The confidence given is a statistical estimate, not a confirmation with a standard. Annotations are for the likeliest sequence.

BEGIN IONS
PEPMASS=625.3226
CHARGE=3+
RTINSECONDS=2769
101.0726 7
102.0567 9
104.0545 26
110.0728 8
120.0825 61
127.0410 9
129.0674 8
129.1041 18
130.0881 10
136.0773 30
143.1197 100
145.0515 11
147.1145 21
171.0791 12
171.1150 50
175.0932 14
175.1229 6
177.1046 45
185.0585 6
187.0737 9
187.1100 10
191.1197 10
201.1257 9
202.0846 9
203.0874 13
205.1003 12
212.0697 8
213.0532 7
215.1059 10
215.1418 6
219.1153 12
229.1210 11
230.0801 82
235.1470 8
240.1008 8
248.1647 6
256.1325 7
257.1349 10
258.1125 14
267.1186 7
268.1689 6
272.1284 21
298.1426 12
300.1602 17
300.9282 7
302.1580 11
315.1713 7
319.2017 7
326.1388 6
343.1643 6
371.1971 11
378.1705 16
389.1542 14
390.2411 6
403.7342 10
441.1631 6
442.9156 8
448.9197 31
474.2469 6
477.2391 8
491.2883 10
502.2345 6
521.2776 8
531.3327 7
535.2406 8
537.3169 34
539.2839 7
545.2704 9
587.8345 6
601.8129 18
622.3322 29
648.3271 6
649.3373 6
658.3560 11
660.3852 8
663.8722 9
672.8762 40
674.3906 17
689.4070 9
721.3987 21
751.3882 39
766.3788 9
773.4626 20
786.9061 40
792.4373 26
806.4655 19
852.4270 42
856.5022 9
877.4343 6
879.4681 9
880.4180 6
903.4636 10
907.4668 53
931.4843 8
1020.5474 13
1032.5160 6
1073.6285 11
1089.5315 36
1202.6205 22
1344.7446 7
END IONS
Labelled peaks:
- 147.1145: y1 +K
- 531.3327: y4 +RLD
- 903.4636: y7 +NEE
- 1032.5160: y8 +E
- 1089.5315: y9 +G
- 545.2704: y9^2+
- 1202.6205: y10 +L
- 601.8129: y10^2+
- 658.3560: y11^2+ +I
- 751.3882: y13^2+ +GE
- 786.9061: y14^2+ +A
- 852.4270: y15^2+ +M
- 171.1150: b2 +AV
- 302.1580: b3 +M
- 129.1041: y1-H2O
- 130.0881: y1-NH3
- 143.1197: a2
- 240.1008: internal AGE-H2O
- 258.1125: internal AGE
- 300.1602: internal GEI
- 371.1971: internal AGEI
- 389.1542: internal MAGE
- 102.0567: E immonium
- 104.0545: M immonium
Suggested sequence: AVMAGEILGENEERLDK (99%)
Theoretical neutral mass: 1872.9251 Da; Explained intensity: 34%; Bonds covered: 10 of 16; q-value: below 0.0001; Order taken from the database: A1-V2, G5-E6, N11-E13, R14-D16
Another precursor seems to contribute: DNIDAVMTAATK/2 at m/z 625.31, with b2 230.0801, y2 248.1647, y3 319.2017, b3 343.1643, y4 390.2411, y5 491.2883, y6 622.3322, y7 721.3987, y8 792.4373, y9 907.4668, y10 1020.5474

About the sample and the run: Proteins were proteolysed with trypsin. Instrument: Q Exactive HF-X (fragmentation by HCD).